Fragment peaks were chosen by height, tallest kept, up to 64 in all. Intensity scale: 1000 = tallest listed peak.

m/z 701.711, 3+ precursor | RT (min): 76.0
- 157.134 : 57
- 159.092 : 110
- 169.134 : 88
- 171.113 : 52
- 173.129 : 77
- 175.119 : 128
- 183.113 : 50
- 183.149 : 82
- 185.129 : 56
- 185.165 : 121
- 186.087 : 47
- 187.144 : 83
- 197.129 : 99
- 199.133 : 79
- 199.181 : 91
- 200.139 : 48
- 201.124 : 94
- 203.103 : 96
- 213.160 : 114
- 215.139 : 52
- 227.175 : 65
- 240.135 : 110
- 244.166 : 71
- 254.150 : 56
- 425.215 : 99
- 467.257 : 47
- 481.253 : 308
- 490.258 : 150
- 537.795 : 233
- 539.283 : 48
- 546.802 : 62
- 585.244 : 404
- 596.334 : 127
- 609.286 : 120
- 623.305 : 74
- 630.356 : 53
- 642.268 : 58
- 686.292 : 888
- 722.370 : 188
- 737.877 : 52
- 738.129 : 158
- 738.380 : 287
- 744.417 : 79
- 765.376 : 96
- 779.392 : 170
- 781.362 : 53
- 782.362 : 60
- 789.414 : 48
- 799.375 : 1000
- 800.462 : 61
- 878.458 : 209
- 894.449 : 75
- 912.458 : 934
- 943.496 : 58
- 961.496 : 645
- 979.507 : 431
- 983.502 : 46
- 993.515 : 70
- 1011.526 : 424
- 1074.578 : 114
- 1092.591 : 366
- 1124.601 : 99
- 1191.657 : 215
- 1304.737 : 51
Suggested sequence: IPEPDAVGVTIVLLTC[Carbamidomethyl]SYR, very strong
Formula: C94H155N23O29S | Calculated monoisotopic mass: 2102.1082 Da | Cleavages seen: 12 of 18 | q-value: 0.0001 | Protein match: Histone chaperone asf1 (asf1, Q9V464) | Location: 84-102 | Taxon: Drosophila melanogaster | Precursor neutral mass: 2102.111 Da
Fragment annotation: 171.113 is internal-AV, 173.129 is internal-VT-CO, 175.119 is y1, 183.113 is internal-VT-H2O, 183.149 is a2, 185.165 is internal-IV-CO, 187.144 is internal-TI-CO, 197.129 is internal-TI-H2O, 199.181 is internal-LL-CO, 201.124 is internal-VT, 213.160 is internal-IV, 215.139 is internal-TI, 227.175 is internal-LL, 425.215 is y3, 539.283 is internal-PDAVGV, 585.244 is y4, 609.286 is internal-PEPDAV, 623.305 is b6, 686.292 is y5, 722.370 is b7, 779.392 is b8, 781.362 is y6-H2O, 799.375 is y6, 878.458 is b9, 894.449 is y7-H2O, 912.458 is y7, 961.496 is b10-H2O, 979.507 is b10, 993.515 is y8-H2O, 1011.526 is y8, 1074.578 is b11-H2O, 1092.591 is b11, 1124.601 is y9, 1191.657 is b12, 1304.737 is b13

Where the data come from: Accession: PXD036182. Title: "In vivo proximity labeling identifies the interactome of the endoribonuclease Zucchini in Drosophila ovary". The origin of the sample is Drosophila melanogaster. Conditions of this sample: material: ovary; genotype: transgenic Zucchini-TurboID; treatment: bait: Zucchini-TurboID; extract: streptavidin-enriched biotinylated peptides. Protease: trypsin. Instrument: Orbitrap Eclipse; fragmentation: HCD.